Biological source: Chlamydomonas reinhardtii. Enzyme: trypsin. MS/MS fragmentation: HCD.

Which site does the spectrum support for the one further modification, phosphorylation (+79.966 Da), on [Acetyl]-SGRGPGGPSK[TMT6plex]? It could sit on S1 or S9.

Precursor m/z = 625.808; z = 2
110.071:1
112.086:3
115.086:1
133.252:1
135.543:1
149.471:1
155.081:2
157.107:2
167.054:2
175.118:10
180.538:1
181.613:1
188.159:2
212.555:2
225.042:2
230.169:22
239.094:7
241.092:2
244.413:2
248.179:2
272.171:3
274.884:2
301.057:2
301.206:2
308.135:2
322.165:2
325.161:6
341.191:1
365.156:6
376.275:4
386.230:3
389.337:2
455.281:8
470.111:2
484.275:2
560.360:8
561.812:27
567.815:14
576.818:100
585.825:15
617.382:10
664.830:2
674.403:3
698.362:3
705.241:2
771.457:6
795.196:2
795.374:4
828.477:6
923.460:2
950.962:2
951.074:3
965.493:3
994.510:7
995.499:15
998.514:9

The modified site is S1, giving [Acetyl]-S[Phospho]GRGPGGPSK[TMT6plex]. Putting the modification on S1 matches y3 at 560.360, y4 at 617.382 and y7 at 828.477; putting it on S9 does not.

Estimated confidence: 99%
Fragment ions: 112.086 (imm(R-NH3)), 155.081 (int(GP)), 230.169 (whole tag), 325.161 (b3-H3PO4), 376.275 (y1), 386.230 (y6 2+), 484.275 (y8-NH3 2+), 560.360 (y3), 576.818 (precursor-H3PO4 2+), 617.382 (y4), 674.403 (y5), 771.457 (y6), 828.477 (y7)